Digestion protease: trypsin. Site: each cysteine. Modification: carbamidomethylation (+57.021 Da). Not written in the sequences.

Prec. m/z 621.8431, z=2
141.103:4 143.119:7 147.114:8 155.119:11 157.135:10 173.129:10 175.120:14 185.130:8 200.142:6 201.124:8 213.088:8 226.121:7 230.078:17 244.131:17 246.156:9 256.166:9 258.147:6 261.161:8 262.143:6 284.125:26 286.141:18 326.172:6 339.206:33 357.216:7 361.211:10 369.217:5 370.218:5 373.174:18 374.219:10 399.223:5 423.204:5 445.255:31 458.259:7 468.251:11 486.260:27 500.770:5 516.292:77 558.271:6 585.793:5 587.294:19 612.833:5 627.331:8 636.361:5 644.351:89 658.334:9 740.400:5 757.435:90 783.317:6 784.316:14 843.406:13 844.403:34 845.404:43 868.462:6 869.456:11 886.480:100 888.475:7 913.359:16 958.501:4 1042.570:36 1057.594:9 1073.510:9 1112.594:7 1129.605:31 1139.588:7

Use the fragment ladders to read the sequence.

Precursor m/z = 621.8431, charge = 2+, neutral mass = 1241.672 Da.

y-ion ladder, read starting at the C-terminus, from H2O plus a proton (19.018):
y1 175.120: +156.102 = R
y2 246.156: +71.036 = A
y3 374.219: +128.063 = Q
y4 445.255: +71.036 = A
y5 516.292: +71.037 = A
y6 644.351: +128.059 = Q
y7 757.435: +113.084 = L/I
y8 886.480: +129.045 = E
y? 1042.570: +156.090 = tentatively R, or G + V, order unknown
y? 1129.605: +87.035 = S
MH+ minus the last y ion: 113.07 = L/I

b series from the N-terminal end, starting value H+ (1.007):
b2 201.124: +200.117 = tentatively L/I + S, or T + V, order unknown
b? 357.216: +156.092 = tentatively R, or G + V, order unknown
b? 486.260: +129.044 = E

Sequence with mass gaps: LS[156.092 Da]ELQAAQAR. Each L may be isoleucine.

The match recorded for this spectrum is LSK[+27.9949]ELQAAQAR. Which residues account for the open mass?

K[+27.9949] accounts for the 156.092 gap (calc. 156.090).
The whole peptide comes to 1241.673 Da, against 1241.672 measured.

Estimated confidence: fairly high
Peak assignments:
175.120  y1
246.156  y2
374.219  y3
445.255  y4
516.292  y5
644.351  y6
757.435  y7
886.480  y8
1042.570  y9
1129.605  y10
201.124  b2
357.216  b3
486.260  b4
627.331  y6-NH3
868.462  y8-H2O
869.456  y8-NH3
339.206  b3-H2O
468.251  b4-H2O
173.129  a2
226.121  SK[+27.9949]-H2O internal
244.131  SK[+27.9949] internal
258.147  K[+27.9949]E-CO internal
286.141  K[+27.9949]E internal
373.174  SK[+27.9949]E internal
399.223  K[+27.9949]EL internal